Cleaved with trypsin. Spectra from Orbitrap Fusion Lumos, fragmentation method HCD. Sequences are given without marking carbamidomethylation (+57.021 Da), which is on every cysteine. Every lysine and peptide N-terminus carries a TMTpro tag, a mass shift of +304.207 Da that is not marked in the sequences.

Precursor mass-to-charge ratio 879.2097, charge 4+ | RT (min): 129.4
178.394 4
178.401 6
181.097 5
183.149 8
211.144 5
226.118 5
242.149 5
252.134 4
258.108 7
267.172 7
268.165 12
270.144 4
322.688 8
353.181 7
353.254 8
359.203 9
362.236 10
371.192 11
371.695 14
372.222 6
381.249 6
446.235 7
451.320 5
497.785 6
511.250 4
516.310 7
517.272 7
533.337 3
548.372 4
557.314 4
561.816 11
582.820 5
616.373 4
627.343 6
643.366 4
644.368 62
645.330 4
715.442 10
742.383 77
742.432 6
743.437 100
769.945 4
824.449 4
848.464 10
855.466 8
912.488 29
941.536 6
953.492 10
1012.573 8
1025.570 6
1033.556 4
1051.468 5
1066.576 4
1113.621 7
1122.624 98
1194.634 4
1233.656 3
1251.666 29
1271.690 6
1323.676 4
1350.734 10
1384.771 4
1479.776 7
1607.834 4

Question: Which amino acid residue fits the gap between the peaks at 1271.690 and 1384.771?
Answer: The observed gap, 113.081, agrees with the residue mass of leucine or isoleucine (L/I), 113.084.

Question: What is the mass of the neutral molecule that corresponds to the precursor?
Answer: It is 3512.810 Da, since (m/z − 1.00728) × 4 gives that value.

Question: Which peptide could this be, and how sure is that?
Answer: GPGQVPTATSALS[Phospho]LELQEVEPLGLPQASPSR 95%

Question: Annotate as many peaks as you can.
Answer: [(183.149, "int. PL-CO"), (211.144, "int. PL"), (226.118, "int. PQ"), (242.149, "int. LQ"), (252.134, "int. PTA-H2O"), (258.108, "int. QE"), (268.165, "int. PLG"), (270.144, "int. PTA"), (353.181, "int. ELQ-H2O"), (359.203, "y3"), (362.236, "b1"), (371.192, "int. ELQ"), (371.695, "y7++"), (381.249, "int. PLGL"), (446.235, "y4"), (516.310, "b3"), (517.272, "y5"), (561.816, "y11++"), (616.373, "a4"), (627.343, "b4-NH3"), (644.368, "b4"), (645.330, "y6"), (715.442, "a5"), (742.383, "y7"), (743.437, "b5"), (855.466, "y8"), (912.488, "y9"), (941.536, "b7"), (1012.573, "b8"), (1025.570, "y10"), (1113.621, "b9"), (1122.624, "y11"), (1233.656, "y12-H2O"), (1251.666, "y12"), (1271.690, "b11"), (1350.734, "y13"), (1384.771, "b12"), (1479.776, "y14"), (1607.834, "y15")]

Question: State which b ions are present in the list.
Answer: b1, b3, b4, b5, b7, b8, b9, b11 and b12.

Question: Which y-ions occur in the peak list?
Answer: y3, y4, y5, y6, y7, y8, y9, y10, y11, y12, y13, y14 and y15.